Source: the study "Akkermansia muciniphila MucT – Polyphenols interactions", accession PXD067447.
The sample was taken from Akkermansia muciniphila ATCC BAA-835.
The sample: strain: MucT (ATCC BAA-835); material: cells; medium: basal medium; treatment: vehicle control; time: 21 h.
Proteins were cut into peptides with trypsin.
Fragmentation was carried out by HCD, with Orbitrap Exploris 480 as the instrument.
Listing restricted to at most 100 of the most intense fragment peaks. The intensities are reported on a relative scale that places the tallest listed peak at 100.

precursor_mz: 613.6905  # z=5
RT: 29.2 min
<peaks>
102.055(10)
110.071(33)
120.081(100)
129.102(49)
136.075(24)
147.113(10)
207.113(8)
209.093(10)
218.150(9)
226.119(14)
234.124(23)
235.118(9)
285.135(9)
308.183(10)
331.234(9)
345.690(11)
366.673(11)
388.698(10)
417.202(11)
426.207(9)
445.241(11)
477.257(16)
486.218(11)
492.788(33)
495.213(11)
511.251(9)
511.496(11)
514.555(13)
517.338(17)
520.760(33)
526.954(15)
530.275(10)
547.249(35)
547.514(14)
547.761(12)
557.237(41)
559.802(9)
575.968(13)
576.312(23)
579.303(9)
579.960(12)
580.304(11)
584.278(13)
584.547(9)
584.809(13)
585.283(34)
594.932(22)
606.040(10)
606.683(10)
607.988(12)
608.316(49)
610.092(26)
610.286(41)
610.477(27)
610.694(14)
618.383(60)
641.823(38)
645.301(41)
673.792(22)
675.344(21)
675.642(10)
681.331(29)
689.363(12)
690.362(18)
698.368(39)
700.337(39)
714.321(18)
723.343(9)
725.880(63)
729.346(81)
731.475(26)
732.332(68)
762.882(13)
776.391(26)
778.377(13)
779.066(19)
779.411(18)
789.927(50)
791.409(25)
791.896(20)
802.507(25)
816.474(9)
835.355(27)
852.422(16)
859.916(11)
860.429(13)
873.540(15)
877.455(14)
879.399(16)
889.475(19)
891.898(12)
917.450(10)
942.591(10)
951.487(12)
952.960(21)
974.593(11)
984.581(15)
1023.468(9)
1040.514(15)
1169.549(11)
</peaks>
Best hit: IREMDSFSGHADHGELLEYFDRTGGPK
Assignment confidence: near certain
Could also be: nothing close
Modified residues: none
Molecular formula: C133H198N38O44S
Calculated mass: 3063.4145 Da
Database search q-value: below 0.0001
Source protein: Beta-lactamase domain protein (Amuc_0238, B2UMD2)
Protein positions: 403-429
Order taken from the database: I1-M4, F20-D21, R22-P26
Fragment matches: y1 at 147.113; y6++ at 308.183; y8 at 877.455; y9 at 1040.514; y9++ at 520.760; y10 at 1169.549; y10++ at 585.283; y11++ at 641.823; y12++ at 698.368; y13++ at 762.882; y14++ at 791.409; y15++ at 859.916; y16++ at 917.450; y17++ at 952.960; y18+++ at 681.331; y19+++ at 700.337; y20+++ at 729.346; y21+++ at 778.377; b4 at 530.275; b5 at 645.301; b6 at 732.332; b6++ at 366.673; b7 at 879.399; b9 at 1023.468; b12++ at 673.792; b13+++ at 495.213; b15++ at 835.355; b15+++ at 557.237; b16++ at 891.898; b16+++ at 594.932; b18+++ at 675.642; y1-H2O at 129.102; y8-NH3 at 860.429; y12-H2O++ at 689.363; b6-H2O at 714.321; precursor-H2O^5 at 610.092; precursor-NH3^5 at 610.286; immonium E at 102.055; immonium H at 110.071; immonium F at 120.081; immonium Y at 136.075
Apparently also in the isolation window: NKPHVNVGTIGHVDHGKTSLTAAITSVLAK (5+), giving y2 at 218.150; y3 at 331.234; b4 at 477.257; y6 at 618.383; y8 at 802.507; y9 at 873.540; y10 at 974.593